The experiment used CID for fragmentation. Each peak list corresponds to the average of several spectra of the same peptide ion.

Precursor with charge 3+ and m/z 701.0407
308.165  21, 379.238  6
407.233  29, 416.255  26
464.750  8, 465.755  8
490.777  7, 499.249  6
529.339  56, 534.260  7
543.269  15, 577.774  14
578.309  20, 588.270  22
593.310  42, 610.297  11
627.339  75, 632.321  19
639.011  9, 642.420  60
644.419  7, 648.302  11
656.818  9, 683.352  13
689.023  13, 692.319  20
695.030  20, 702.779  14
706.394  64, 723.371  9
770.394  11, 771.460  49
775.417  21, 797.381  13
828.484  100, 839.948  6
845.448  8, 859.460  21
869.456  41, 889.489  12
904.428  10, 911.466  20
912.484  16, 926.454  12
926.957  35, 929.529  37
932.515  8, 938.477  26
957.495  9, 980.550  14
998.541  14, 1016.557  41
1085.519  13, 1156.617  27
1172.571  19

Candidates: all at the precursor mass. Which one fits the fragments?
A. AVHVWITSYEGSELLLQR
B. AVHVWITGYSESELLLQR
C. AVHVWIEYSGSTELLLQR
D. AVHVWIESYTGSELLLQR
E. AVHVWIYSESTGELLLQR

Choose E, AVHVWIYSESTGELLLQR. Totals of matched b and y ions: 8 for A, 8 for B, 12 for C, 11 for D and 15 for E.

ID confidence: 99%
Fragment annotation:
y7 828.484
b6 706.394
y5 642.420
y4 529.339
y6 771.460
b5 593.310
b7 869.456
y9 1016.557
y8 929.529
b4 407.233
b8-H2O 938.477
y3 416.255
b3 308.165
precursor-H2O^3+ 695.030
b10 1172.571
b9^2+ 543.269
b10-H2O^2+ 577.774
y9-H2O 998.541
b9 1085.519
b12-H2O^2+ 656.818
b9-H2O^2+ 534.260
a4 379.238